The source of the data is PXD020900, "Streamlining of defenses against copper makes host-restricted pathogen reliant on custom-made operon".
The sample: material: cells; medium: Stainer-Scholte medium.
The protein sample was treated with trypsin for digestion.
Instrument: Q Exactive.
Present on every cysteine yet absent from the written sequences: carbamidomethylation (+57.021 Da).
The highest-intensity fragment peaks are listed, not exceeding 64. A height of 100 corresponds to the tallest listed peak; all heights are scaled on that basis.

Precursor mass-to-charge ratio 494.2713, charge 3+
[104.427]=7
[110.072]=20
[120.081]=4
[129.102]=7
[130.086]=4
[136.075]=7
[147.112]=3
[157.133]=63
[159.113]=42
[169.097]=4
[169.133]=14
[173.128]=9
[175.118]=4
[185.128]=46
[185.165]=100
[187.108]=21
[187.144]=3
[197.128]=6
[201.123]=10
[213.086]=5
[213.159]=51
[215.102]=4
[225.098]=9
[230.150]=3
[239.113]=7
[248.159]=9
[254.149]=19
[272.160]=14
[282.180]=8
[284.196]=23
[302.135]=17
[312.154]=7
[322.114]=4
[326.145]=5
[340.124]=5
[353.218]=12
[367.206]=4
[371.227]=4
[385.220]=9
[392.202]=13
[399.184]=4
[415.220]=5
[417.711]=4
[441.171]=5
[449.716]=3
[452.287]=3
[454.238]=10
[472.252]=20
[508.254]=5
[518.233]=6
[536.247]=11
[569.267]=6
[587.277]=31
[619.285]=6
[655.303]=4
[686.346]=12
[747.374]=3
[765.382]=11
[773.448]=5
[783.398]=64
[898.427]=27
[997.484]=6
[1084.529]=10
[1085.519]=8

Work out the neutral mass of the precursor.
It is 1479.792 Da, since (m/z − 1.00728) × 3 gives that value.

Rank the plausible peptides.
VLALSVDPVDSHTK [very strong, 99%]

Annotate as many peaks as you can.
147.112: y1, 248.159: y2, 385.220: y3, 472.252: y4, 587.277: y5, 686.346: y6, 783.398: y7, 392.202: y7(2+), 898.427: y8, 449.716: y8(2+), 997.484: y9, 1084.529: y10, 213.159: b2, 284.196: b3, 129.102: y1-H2O, 130.086: y1-NH3, 230.150: y2-H2O, 367.206: y3-H2O, 454.238: y4-H2O, 569.267: y5-H2O, 765.382: y7-H2O, 185.165: a2, 157.133: internal LA-CO, 159.113: internal SV-CO, 169.097: internal SV-H2O, 169.133: internal PV-CO, 173.128: internal LS-CO, 185.128: internal LA, 187.108: internal SV, 197.128: internal PV, 201.123: internal LS, 213.086: internal DP, 215.102: internal VD, 225.098: internal SH, 239.113: internal HT, 254.149: internal ALS-H2O, 272.160: internal ALS, 302.135: internal SVD, 312.154: internal VDP, 322.114: internal DSH-H2O, 326.145: internal SHT, 340.124: internal DSH, 371.227: internal ALSV, 399.184: internal SVDP, 415.220: internal LSVD, 441.171: internal DSHT, 536.247: internal PVDSH, 110.072: Imm-H

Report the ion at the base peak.
m/z 185.165 represents a2, namely the first 2 residues (VL), charge 1+, minus CO.

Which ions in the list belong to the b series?
b2 and b3.

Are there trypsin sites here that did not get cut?
None present.

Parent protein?
Redoxin (L490_3308, A0ABR4RAP8), residues 67 to 80.